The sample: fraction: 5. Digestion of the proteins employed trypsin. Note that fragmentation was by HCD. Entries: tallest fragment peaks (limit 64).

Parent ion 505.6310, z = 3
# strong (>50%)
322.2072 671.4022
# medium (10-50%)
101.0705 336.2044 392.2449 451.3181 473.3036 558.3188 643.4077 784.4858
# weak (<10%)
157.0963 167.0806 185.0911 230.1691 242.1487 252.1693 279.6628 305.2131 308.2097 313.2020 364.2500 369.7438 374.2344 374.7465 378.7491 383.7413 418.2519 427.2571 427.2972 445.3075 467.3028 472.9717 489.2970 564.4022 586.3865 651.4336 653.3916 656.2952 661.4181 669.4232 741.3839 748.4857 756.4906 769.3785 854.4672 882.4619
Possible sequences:
1. [TMTpro]-PALT[Phospho]PSIK[TMTpro] (90%)
Monoisotopic mass: 1513.8766 Da
Share of listed intensity explained: 12%
Backbone bonds with an ion: 6 of 7
Neutral mass: 1513.871 Da
Peak assignments: y1 at 451.3181 | b2 at 473.3036 | b4-H3PO4 at 669.4232 | y2 at 564.4022 | y3 at 651.4336 | b3 at 586.3865 | cleaved tag at 305.2131 | y4++ at 374.7465 | y4 at 748.4857 | p-H3PO4+++ at 472.9717 | a2 at 445.3075